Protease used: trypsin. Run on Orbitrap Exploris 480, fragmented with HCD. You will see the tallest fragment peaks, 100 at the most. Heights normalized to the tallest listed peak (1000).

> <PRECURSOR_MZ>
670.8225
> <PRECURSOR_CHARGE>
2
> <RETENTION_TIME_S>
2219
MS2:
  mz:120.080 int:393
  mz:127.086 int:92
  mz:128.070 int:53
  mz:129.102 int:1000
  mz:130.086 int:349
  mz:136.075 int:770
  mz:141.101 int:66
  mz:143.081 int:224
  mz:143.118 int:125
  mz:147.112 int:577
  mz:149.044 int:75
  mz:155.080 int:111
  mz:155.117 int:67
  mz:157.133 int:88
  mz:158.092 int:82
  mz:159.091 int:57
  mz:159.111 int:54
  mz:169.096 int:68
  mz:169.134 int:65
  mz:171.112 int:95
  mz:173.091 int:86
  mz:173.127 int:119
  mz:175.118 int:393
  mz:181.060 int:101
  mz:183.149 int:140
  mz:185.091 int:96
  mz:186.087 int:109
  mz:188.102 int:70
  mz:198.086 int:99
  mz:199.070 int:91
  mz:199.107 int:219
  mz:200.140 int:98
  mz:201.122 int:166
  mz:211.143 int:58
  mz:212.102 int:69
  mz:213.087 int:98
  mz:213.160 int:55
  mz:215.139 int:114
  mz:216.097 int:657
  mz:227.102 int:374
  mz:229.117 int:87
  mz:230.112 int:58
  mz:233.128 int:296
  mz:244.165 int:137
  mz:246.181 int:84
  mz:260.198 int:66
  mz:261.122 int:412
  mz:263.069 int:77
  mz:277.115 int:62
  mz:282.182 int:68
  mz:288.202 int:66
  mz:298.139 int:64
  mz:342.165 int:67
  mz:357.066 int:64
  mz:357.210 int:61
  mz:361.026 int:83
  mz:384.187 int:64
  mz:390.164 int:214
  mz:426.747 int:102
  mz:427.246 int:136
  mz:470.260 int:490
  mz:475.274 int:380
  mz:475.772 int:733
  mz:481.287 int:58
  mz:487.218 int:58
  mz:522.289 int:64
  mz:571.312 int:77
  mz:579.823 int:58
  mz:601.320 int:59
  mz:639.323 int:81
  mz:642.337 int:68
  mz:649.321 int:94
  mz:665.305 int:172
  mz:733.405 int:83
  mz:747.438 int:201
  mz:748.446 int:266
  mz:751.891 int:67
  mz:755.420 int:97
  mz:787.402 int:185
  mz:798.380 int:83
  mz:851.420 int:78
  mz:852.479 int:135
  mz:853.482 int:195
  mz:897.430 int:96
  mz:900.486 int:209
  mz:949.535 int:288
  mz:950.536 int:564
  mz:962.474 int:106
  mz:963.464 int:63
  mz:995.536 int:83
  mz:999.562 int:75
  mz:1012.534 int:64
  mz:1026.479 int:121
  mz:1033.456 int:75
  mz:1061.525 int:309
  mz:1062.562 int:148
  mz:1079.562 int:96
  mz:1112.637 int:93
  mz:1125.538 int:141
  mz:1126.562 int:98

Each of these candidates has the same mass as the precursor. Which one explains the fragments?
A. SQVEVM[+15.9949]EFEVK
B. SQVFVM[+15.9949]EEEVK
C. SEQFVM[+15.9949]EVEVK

Candidate A.

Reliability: 99%
Fragment annotation: 147.11 is y1; 246.18 is y2; 522.29 is y4; 798.38 is y6; 897.43 is y7; 1026.48 is y8; 1125.54 is y9; 216.10 is b2; 129.10 is y1-18; 130.09 is y1-17; 357.21 is y3-18; 962.47 is y8-64; 198.09 is b2-18; 199.07 is b2-17; 298.14 is b3-17; 188.10 is a2; 120.08 is imm F
Likely interfering peptide: YPEPPLATPPEK, 2+, precursor 669.85. Ions: 261.12 is b2; 390.16 is b3; 470.26 is y4; 487.22 is b4; 852.48 is y8; 949.54 is y9